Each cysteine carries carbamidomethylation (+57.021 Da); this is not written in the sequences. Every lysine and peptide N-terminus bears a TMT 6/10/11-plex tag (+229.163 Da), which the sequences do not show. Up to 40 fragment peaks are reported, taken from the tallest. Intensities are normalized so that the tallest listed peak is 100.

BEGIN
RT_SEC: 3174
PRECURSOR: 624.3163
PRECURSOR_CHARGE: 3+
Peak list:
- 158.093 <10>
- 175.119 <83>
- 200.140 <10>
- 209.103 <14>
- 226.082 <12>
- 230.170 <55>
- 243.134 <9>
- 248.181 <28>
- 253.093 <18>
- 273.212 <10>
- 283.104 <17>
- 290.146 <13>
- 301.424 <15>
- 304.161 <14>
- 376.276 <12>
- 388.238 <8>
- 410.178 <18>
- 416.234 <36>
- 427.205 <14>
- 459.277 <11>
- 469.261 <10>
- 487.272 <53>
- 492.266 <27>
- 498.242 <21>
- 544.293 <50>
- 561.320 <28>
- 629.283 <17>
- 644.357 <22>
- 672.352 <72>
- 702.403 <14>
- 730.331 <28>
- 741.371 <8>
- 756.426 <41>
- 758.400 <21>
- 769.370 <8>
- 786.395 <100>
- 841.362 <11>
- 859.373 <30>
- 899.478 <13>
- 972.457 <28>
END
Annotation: {"y1": 175.119, "y2": 290.146, "y3": 427.205, "y4": 498.242, "y5": 629.283, "y6": 730.331, "y7": 859.373, "y8": 972.457, "b2": 416.234, "b3": 487.272, "b4": 544.293, "b5": 672.352, "b6": 786.395, "b7": 899.478, "y1-17": 158.093, "y3-17": 410.178, "y7-18": 841.362, "b3-18": 469.261, "b6-17": 769.370, "a2": 388.238, "a3": 459.277, "a5": 644.357, "a6": 758.400, "int AH": 209.103, "int LE": 243.134, "int HD": 253.093, "tag ion": 230.170}
Proposed sequence: GEAGQNLLETMAHDR [99%]
Formula: C74[13C]4H128N23[15N]O27S
Calculated monoisotopic mass: 1869.9206 Da
Error: +3.5 ppm
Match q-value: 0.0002
Taxon: Mus musculus

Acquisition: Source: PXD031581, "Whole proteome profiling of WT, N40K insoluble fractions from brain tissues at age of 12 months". The sample was sourced from Mus musculus. Sample details: run type: fraction series; material: hippocampus; time: 12 months of age; extract: RIPA-insoluble fraction (8 M urea, 2% SDS); tmt mix: wild type and N40K transgenic; fraction: 35. Cleaved with trypsin. Instrument and fragmentation method: Q Exactive HF, HCD.